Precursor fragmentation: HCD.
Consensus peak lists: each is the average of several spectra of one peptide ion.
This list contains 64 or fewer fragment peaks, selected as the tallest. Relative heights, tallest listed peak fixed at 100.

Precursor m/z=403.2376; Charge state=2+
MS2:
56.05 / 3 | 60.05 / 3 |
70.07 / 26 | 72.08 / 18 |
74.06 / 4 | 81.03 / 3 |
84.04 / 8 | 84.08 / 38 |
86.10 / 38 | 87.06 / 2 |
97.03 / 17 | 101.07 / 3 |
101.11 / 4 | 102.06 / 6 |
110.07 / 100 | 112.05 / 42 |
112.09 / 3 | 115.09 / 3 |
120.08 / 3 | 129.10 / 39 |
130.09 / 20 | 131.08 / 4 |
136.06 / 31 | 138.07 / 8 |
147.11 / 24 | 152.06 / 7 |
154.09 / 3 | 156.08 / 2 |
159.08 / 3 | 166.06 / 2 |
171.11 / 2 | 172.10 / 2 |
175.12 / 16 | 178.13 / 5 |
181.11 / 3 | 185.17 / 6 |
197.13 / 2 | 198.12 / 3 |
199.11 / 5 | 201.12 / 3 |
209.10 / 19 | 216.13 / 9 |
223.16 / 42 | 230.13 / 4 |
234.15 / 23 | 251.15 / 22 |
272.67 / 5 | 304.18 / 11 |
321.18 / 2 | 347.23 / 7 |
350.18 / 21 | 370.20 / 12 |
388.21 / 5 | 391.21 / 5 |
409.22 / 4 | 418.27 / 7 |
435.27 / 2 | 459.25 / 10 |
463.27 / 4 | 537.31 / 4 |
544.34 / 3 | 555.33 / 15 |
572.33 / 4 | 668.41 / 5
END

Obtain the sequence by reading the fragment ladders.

At charge 2+, a precursor m/z of 403.2376 gives a neutral mass of 804.461 Da.

Start at 19.018 (water plus a proton) and follow the y series from the C-terminus:
y1 147.11: +128.09 = K
y2 234.15: +87.04 = S
y3 347.23: +113.08 = L/I
y4 418.27: +71.04 = A
y5 555.33: +137.06 = H
y6 668.41: +113.08 = L/I
From: last y ion; to: whole peptide (MH+); difference: 137.06 = H

The b ladder begins at 1.007 (a proton) and is read from the N-terminus:
b2 251.15: +250.14 = possibly H + L/I (order not shown)
b3 388.21: +137.06 = H
b4 459.25: +71.04 = A
b5 572.33: +113.08 = L/I
End of the b ladder to MH+ - H2O: 215.13 = possibly K + S (order not shown)

Matched peptide: HIHALSK. Calculated mass: 804.461 Da. The steps do not tell L from I, so the letters chosen there are not shown by the ladders.

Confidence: firm, 99%
Ions assigned:
| m/z | ion |
|---|---|
| 110.07 | imm. H |
| 223.16 | a2 |
| 129.10 | y1-H2O |
| 86.10 | imm. L/I |
| 84.08 | imm. K-NH3 |
| 147.11 | y1 |
| 234.15 | y2 |
| 251.15 | b2 |
| 130.09 | y1-NH3 |
| 209.10 | HA internal |
| 555.33 | y5 |
| 370.20 | b3-H2O |
| 459.25 | b4 |
| 216.13 | y2-H2O |
| 347.23 | y3 |
| 418.27 | y4 |
| 668.41 | y6 |
| 388.21 | b3 |
| 230.13 | b4²⁺ |
| 409.22 | HALS internal |
| 572.33 | b5 |
| 101.11 | imm. K |
| 537.31 | y5-H2O |
| 181.11 | HA-CO internal |
| 60.05 | imm. S |
| 201.12 | y4-NH3²⁺ |
| 544.34 | a5 |
| 435.27 | IHAL internal |
| 321.18 | b6-H2O²⁺ |